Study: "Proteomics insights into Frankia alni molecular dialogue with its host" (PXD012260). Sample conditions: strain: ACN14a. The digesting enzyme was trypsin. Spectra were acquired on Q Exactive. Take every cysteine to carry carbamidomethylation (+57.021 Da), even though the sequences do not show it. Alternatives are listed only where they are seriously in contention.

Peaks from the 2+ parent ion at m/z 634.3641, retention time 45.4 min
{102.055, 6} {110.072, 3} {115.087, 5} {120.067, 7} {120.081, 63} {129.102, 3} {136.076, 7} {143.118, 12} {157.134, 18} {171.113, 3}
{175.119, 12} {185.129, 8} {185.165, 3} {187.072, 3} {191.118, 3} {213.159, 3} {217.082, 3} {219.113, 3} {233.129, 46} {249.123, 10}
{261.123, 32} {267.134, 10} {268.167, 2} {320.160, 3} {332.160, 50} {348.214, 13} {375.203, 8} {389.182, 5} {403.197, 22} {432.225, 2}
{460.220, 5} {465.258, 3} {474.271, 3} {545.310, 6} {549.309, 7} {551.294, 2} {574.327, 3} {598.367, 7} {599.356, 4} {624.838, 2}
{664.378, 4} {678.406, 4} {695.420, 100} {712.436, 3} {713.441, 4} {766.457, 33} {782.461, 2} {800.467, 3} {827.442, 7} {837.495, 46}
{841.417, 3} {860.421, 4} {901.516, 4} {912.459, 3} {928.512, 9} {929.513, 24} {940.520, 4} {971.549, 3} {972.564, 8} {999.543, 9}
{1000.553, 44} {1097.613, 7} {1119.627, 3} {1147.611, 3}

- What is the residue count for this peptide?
  The peptide has 13 residues.

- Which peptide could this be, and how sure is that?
  GIPYAAPPVGGLR
P(correct): 0.99

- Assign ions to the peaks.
  136.076 -> imm Y, 143.118 -> a2, 171.113 -> b2, 175.119 -> y1, 268.167 -> b3, 332.160 -> internal PYA, 348.214 -> y7^2, 403.197 -> internal PYAA, 549.309 -> y11^2, 598.367 -> y6, 695.420 -> y7, 766.457 -> y8, 837.495 -> y9, 1000.553 -> y10, 1097.613 -> y11

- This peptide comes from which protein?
  Carboxylic ester hydrolase (FRAAL0556, Q0RT70), residues 119 to 131.

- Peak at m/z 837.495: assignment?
  At m/z 837.495: y9, corresponding to the last 9 residues (AAPPVGGLR), charge 1+.

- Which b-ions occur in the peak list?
  b2 and b3.

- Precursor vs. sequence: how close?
  Calculated m/z 634.3615 implies an error of +4.1 ppm.